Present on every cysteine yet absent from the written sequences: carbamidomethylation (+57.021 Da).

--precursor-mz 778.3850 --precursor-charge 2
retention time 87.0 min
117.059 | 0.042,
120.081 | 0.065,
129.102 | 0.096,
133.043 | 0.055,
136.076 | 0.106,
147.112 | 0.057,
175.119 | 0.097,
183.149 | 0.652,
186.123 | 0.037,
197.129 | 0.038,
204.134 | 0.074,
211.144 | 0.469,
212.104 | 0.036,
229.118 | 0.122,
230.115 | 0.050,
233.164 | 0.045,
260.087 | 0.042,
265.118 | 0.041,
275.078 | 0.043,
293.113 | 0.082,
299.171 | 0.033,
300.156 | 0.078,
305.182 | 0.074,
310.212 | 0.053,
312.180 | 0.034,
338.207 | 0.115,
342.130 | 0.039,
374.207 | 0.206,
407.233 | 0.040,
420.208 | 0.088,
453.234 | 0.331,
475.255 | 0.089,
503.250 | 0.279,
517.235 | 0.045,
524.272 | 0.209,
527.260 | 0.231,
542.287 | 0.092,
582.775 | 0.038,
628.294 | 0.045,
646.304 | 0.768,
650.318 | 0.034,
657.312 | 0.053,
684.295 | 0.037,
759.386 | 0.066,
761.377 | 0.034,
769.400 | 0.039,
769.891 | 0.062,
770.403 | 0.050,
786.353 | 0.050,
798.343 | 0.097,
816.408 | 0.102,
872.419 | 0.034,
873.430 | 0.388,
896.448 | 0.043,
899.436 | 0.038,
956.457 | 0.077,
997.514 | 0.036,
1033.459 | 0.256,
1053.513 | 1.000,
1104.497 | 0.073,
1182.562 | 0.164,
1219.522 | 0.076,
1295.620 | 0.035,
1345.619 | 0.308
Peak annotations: 175.119 [y1+ +R], 312.180 [y2+ +H], 542.287 [y4+ +MV], 786.353 [y6+ +ED], 956.457 [y8+ +GL], 1053.513 [y9+ +P], 527.260 [y9++], 1182.562 [y10+ +E], 1345.619 [y11+ +Y], 211.144 [b2+ +PI], 374.207 [b3+ +Y], 503.250 [b4+ +E], 657.312 [b6+ +PG], 770.403 [b7+ +L], 899.436 [b8+ +E], 524.272 [y4-H2O+], 582.775 [y10-H2O++], 183.149 [a2+], 475.255 [a4+], 265.118 [internal YE-CO], 293.113 [internal YE], 300.156 [internal GLE], 136.076 [Y immonium]
Interpretation: PIYEPGLEDMVHR
Assignment confidence: 0.99
Formula: C69H106N18O21S; Theoretical neutral mass: 1554.7501 Da; Precursor error: +3.5 ppm; Matched intensity: 54%; Peptide ends: one end was not made by the enzyme; Residues the ladder does not order: P1-I2, M10-V11

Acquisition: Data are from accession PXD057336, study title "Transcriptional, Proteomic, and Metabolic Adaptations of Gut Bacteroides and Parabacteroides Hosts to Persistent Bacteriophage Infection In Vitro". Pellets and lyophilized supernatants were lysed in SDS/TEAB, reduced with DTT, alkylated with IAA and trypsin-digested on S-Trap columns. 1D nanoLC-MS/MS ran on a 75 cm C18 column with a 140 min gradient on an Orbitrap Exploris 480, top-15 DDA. Protein digestion was performed with trypsin. The fragmentation method was HCD, and the measurements were made on Orbitrap Exploris 480.